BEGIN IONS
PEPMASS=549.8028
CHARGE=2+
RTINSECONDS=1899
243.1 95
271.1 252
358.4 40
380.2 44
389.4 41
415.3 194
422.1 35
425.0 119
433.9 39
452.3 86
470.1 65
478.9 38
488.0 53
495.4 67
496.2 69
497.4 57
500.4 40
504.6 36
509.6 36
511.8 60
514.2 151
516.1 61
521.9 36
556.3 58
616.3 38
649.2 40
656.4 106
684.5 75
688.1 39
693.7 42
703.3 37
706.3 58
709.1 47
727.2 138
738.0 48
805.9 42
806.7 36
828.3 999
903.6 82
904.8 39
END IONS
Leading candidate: [Carbamidomethyl]-NVTAIQGPGGK
Chance of being right: 0.70
Peak identities:
mz,ion
243.1,a2 or y3-H2O
271.1,b2
358.4,y4
415.3,y5 or a4
556.3,b5
656.4,y7
684.5,b6
727.2,y8
828.3,y9

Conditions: organism=Mus musculus. The sample: material: heart ventricle lysate. The peptides come from proteins digested with trypsin. Spectra were recorded on LTQ Orbitrap Discovery using CID fragmentation. Fragment tolerance: 0.5 m/z.